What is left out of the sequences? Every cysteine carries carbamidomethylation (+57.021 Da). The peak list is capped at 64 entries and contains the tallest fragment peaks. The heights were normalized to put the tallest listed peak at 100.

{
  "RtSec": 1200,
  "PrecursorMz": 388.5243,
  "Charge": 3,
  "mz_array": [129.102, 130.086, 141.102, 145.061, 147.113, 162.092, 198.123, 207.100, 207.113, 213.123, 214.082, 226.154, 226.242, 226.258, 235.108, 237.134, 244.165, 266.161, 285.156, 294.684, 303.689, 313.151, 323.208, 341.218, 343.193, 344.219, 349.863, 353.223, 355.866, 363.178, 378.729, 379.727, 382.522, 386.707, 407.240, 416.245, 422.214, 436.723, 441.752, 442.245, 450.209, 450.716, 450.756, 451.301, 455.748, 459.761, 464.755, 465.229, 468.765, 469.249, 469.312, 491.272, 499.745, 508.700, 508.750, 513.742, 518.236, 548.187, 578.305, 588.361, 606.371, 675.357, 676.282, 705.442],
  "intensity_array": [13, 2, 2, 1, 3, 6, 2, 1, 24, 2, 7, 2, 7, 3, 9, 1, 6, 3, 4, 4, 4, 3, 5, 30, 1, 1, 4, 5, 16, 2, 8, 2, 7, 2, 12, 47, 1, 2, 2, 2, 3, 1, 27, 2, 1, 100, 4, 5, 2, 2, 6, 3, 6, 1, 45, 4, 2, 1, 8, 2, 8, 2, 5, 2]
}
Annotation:
  147.113 y1
  244.165 y2
  341.218 y3
  469.312 y4
  606.371 y5
  303.689 y5^2
  705.442 y6
  353.223 y6^2
  436.723 y7^2
  465.229 y8^2
  508.750 y9^2
  235.108 b2
  129.102 y1-H2O
  130.086 y1-NH3
  226.154 y2-H2O
  323.208 y3-H2O
  451.301 y4-H2O
  416.245 y8-H3PO4^2
  459.761 y9-H3PO4^2
  499.745 y9-H2O^2
  207.113 a2
  355.866 p-H3PO4^3
  382.522 p-H2O^3
  145.061 SG internal
  237.134 VH internal
  266.161 HK internal
Candidate peptides: {"FSGS[+79.9663]VHKPPK": 0.99}
Elemental formula: C50H79N14O16P
Share of listed intensity explained: 71%
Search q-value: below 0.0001
Neutral mass: 1162.551 Da

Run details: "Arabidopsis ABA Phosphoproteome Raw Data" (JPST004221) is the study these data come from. The biological source of the sample is Arabidopsis thaliana. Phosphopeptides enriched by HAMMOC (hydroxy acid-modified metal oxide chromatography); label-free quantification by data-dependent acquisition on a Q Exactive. Recorded for this sample: strain: Col-0; genotype: wild type; material: root; treatment: abscisic acid (ABA); dose: 50 µM; time: 0 min; extract: phosphopeptide enrichment (HAMMOC). Proteolysis: trypsin. Precursors were fragmented using HCD; instrument: Q Exactive.